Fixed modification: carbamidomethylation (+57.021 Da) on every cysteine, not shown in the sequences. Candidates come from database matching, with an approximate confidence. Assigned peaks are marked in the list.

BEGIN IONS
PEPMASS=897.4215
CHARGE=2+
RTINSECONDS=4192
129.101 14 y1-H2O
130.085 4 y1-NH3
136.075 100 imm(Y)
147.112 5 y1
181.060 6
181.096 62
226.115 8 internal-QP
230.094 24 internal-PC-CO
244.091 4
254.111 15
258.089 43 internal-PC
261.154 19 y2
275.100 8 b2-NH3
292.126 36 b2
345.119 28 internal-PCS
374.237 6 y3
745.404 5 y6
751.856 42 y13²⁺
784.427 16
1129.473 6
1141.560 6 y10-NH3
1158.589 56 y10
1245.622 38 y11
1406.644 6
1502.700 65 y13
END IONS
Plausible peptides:
1. YQPCSPSTQEELINK | 0.99
Chemical formula: C76H120N20O28S | Bond coverage: 7 of 14 | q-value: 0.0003 | From protein: Elongation factor G, mitochondrial (Gfm1, Q8K0D5) | Residues: 720-734 | Taxon: Mus musculus | Precursor neutral mass: 1792.828 Da | Order taken from the database: Y1-Q2, P3-C4, P6-Q9, E10-L12

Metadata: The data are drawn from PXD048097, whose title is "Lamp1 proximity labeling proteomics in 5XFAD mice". Species: Mus musculus. The sample: treatment: proximity labeling with Lamp1 bait. Proteins were proteolysed with trypsin. Acquisition details: instrument Q Exactive, fragmentation HCD.